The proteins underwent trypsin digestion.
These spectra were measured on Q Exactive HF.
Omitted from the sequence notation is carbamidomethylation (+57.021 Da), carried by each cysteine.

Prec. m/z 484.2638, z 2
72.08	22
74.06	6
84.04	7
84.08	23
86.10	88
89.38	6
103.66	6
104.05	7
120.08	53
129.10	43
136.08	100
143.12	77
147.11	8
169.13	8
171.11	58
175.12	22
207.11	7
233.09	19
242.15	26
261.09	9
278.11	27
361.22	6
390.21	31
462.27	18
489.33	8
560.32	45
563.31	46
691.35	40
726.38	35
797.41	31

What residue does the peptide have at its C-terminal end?
Arginine, i.e. R.

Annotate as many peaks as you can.
175.12 [y1 +R], 361.22 [y3 +SV], 462.27 [y4 +T], 563.31 [y5 +T], 726.38 [y6 +Y], 797.41 [y7 +A], 171.11 [b2 +GL], 242.15 [b3 +A], 390.21 [y7-H2O^2], 143.12 [a2], 72.08 [V immonium], 74.06 [T immonium], 86.10 [L/I immonium], 136.08 [Y immonium]

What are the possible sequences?
GLAYTTSVR
Probability: 99%